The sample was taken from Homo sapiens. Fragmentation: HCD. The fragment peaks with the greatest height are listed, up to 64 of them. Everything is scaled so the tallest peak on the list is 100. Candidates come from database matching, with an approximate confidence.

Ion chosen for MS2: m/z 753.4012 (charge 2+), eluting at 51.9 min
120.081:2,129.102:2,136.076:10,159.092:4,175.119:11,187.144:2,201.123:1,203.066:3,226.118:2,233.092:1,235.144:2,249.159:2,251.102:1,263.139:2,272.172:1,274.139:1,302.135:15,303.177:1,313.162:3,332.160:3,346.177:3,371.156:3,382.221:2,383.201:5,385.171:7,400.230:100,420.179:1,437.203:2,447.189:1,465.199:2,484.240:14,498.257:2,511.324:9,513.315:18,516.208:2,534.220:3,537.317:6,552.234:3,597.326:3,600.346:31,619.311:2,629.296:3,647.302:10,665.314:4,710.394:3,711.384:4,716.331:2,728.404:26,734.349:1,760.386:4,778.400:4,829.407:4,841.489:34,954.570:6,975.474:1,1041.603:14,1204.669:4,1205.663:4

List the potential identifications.
SDVYSILQSIPQR
Confidence: confident

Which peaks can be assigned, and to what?
136.076 is Imm-Y | 175.119 is y(1) | 201.123 is int SI | 203.066 is b(2) | 226.118 is int PQ | 233.092 is int YS-H2O | 235.144 is int VY-CO | 251.102 is int YS | 263.139 is int VY | 274.139 is a(3) | 302.135 is b(3) | 303.177 is y(2) | 382.221 is y(3)-H2O | 383.201 is y(3)-NH3 | 400.230 is y(3) | 437.203 is a(4) | 447.189 is b(4)-H2O | 465.199 is b(4) | 513.315 is y(4) | 534.220 is b(5)-H2O | 552.234 is b(5) | 600.346 is y(5) | 647.302 is b(6)-H2O | 665.314 is b(6) | 710.394 is y(6)-H2O | 711.384 is y(6)-NH3 | 728.404 is y(6) | 760.386 is b(7)-H2O | 778.400 is b(7) | 841.489 is y(7) | 954.570 is y(8) | 975.474 is b(9)-H2O | 1041.603 is y(9) | 1204.669 is y(10) | 1205.663 is y(10) M+1